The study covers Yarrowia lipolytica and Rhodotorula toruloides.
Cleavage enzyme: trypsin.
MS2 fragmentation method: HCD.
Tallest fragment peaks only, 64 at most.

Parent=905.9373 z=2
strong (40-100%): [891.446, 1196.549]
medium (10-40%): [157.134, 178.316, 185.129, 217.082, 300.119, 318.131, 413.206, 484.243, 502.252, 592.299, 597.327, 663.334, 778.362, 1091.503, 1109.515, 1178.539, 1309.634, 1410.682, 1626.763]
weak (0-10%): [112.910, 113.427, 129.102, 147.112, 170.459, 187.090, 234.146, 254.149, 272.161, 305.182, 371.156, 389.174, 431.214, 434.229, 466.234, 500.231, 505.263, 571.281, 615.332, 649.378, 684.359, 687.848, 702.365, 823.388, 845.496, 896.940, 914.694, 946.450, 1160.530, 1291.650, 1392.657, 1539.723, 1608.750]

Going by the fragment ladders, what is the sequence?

The precursor ion at m/z 905.9373 carries charge 2+, so its neutral mass is 1809.860 Da.

Reading from the C-terminal end, the y series starts at water plus a proton (19.018):
y1 147.112: +128.094 = K
y2 234.146: +87.034 = S
y3 305.182: +71.036 = A
y4 434.229: +129.047 = E
y5 505.263: +71.034 = A
y6 592.299: +87.036 = S
y7 663.334: +71.035 = A
y8 778.362: +115.028 = D
y9 891.446: +113.084 = L/I
y 1109.515: +218.069 = a gap consistent with A + M(+15.99), or M + S
y 1196.549: +87.034 = S
y 1309.634: +113.085 = L/I
y 1410.682: +101.048 = T
y 1539.723: +129.041 = E
y 1626.763: +87.040 = S
Last y -> MH+ (whole peptide): 184.10 = a gap consistent with A + L/I, or P + S

b series (read from the N-terminus; start 1.007, a proton):
b2 185.129: +184.122 = a gap consistent with A + L/I
b3 272.161: +87.032 = S
b5 502.252: +230.091 = a gap consistent with E + T, or M + V
b6 615.332: +113.080 = L/I
b7 702.365: +87.033 = S

Result: {184.122}SETLS{218.069}LDASAEASK, incomplete where a mass is shown. L = Leu or Ile.

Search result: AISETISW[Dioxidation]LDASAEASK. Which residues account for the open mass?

The gap of 184.122 is AI, calculated 184.121.
The gap of 218.069 is W[Dioxidation], calculated 218.069.
Calculated mass 1809.863 Da; observed 1809.860 Da.

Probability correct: 90%
Identified fragments: 147.112 -> y1 +K, 234.146 -> y2 +S, 305.182 -> y3 +A, 434.229 -> y4 +E, 505.263 -> y5 +A, 592.299 -> y6 +S, 663.334 -> y7 +A, 778.362 -> y8 +D, 891.446 -> y9 +L, 1109.515 -> y10 +W[Dioxidation], 1196.549 -> y11 +S, 1309.634 -> y12 +I, 1410.682 -> y13 +T, 1539.723 -> y14 +E, 1626.763 -> y15 +S, 185.129 -> b2 +AI, 272.161 -> b3 +S, 502.252 -> b5 +ET, 615.332 -> b6 +I, 702.365 -> b7 +S, 129.102 -> y1-H2O, 1091.503 -> y10-H2O, 1178.539 -> y11-H2O, 1608.750 -> y15-H2O, 254.149 -> b3-H2O, 484.243 -> b5-H2O, 597.327 -> b6-H2O, 684.359 -> b7-H2O, 157.134 -> a2, 896.940 -> prec-H2O(2+), 217.082 -> int. SE, 300.119 -> int. SET-H2O, 318.131 -> int. SET, 431.214 -> int. ISET